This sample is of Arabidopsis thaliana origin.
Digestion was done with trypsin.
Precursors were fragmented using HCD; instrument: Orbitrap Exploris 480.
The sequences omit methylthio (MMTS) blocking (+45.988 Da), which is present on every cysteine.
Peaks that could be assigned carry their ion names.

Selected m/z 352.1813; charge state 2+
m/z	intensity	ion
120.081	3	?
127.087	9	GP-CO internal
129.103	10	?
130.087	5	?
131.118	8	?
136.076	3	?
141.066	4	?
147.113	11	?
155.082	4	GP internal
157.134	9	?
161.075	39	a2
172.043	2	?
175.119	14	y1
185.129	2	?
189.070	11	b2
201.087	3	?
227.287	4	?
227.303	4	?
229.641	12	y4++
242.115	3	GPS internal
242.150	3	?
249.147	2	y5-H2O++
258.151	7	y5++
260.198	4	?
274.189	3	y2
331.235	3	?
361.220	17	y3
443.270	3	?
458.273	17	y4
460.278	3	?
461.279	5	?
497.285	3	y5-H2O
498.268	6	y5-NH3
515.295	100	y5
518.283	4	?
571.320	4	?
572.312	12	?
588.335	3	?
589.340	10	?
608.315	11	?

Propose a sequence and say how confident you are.
1. GMGPSVR, near certain, 99%

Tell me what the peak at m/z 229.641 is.
The ion y4++ accounts for m/z 229.641: the last 4 residues (PSVR), charge 2+.

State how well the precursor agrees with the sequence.
Using the theoretical m/z of 352.1814, one obtains an error of -0.4 ppm.

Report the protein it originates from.
Ketol-acid reductoisomerase, chloroplastic (At3g58610, Q05758), residues 247 to 253.

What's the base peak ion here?
The peak at m/z 515.295 is y5: the last 5 residues (GPSVR), charge 1+.